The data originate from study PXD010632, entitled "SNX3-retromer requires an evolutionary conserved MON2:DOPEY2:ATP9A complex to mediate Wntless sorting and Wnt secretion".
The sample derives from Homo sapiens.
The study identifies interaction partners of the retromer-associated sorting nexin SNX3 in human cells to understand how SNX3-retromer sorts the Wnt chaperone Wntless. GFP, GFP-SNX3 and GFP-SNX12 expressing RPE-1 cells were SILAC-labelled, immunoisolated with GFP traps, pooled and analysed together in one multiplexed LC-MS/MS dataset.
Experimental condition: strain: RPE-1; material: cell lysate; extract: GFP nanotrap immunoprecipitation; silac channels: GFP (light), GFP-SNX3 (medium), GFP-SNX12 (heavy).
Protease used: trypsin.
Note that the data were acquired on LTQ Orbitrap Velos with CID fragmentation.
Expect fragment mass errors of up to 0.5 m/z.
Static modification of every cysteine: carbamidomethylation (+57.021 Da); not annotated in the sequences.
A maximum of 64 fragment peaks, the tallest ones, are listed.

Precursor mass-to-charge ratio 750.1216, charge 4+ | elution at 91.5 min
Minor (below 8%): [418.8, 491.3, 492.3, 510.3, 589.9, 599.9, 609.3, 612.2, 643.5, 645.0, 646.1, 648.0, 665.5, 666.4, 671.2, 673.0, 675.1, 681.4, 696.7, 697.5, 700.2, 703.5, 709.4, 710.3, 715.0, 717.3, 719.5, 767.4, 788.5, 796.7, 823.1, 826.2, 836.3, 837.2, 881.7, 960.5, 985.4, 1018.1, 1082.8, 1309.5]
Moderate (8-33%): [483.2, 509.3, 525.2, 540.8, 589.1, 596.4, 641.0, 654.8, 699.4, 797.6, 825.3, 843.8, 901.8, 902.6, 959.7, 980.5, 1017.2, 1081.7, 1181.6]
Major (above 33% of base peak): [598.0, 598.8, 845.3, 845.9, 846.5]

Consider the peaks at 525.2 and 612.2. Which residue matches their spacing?
gap=87.0; residue=serine (S); residue mass=87.0

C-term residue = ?
The residue is arginine (R).

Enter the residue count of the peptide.
The peptide has 26 residues.

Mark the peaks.
y4 509.3, y9 980.5, y15++ 845.3, y16++ +L 901.8, y17++ +D 959.7, y18++ +D 1017.2, y19++ +E 1081.7, b4 525.2, b5 +S 612.2, b6 +S 699.4, b7 +H 836.3, b8++ +E 483.2, b9++ +D 540.8, b10++ +D 598.0, b11++ +L 654.8, y22+++ or b14-H2O++ 825.3, y4 iso1 510.3, b6 iso1 700.2

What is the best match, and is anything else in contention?
R[Label:13C(6)15N(4)]GWDSSHEDDLPVYLAR[Label:13C(6)15N(4)]PGTTDQVPR[Label:13C(6)15N(4)]
Confidence: almost certain

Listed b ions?
b4, b5, b6, b7, b8, b9, b10 and b11.

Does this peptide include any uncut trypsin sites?
Count: 0.